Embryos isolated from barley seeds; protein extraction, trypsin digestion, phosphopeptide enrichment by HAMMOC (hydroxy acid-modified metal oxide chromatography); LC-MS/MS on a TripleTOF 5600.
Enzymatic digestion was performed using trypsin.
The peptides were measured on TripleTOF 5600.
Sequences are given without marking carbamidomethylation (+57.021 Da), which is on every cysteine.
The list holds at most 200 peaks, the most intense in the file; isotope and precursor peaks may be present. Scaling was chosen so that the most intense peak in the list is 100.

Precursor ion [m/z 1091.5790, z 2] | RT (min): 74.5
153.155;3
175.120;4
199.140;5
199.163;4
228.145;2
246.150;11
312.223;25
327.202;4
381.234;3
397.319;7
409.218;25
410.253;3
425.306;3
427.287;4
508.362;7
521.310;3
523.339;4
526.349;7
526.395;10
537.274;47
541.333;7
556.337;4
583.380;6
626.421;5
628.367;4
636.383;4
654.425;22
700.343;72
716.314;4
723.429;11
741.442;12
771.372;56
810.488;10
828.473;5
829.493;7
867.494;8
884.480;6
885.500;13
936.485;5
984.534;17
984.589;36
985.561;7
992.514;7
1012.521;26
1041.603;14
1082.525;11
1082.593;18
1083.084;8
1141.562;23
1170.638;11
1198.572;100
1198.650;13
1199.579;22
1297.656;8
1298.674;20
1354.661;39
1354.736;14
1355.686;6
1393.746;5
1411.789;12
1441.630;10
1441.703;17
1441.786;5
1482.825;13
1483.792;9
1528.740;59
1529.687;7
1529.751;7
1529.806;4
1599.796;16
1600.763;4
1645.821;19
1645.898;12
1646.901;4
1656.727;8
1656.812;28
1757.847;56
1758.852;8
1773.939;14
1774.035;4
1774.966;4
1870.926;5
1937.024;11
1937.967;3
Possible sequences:
#1 VVLITGASSGVGEQIAYQYAR (99%)
Modifications: none
Elemental formula: C97H156N26O31
Calculated monoisotopic mass: 2181.1430 Da
Share of listed intensity explained: 79%
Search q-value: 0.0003
Neutral mass: 2181.143 Da
Residues the ladder does not order: none
Marked peaks:
y1 175.120
y2-H2O 228.145
b3 312.223
a4 397.319
y3 409.218
b4 425.306
b5 526.349
y4 537.274
b6 583.380
a7 626.421
b7 654.425
y5 700.343
b8-H2O 723.429
b8 741.442
y6 771.372
b9-H2O 810.488
b9 828.473
b10-H2O 867.494
y7 884.480
b10 885.500
b11 984.589
y19++ 992.514
y8 1012.521
b12 1041.603
precursor-H2O++ 1082.593
y9 1141.562
b13 1170.638
y10 1198.572
y10 iso1 1199.579
y11 1297.656
b14 1298.674
y12 1354.661
b15-H2O 1393.746
b15 1411.789
y13 1441.703
b16 1482.825
y14 1528.740
y14 iso1 1529.751
y15 1599.796
b17 1645.898
b17 iso1 1646.901
y16 1656.812
y17 1757.847
y17 iso1 1758.852
b18 1773.939
y18 1870.926
b19 1937.024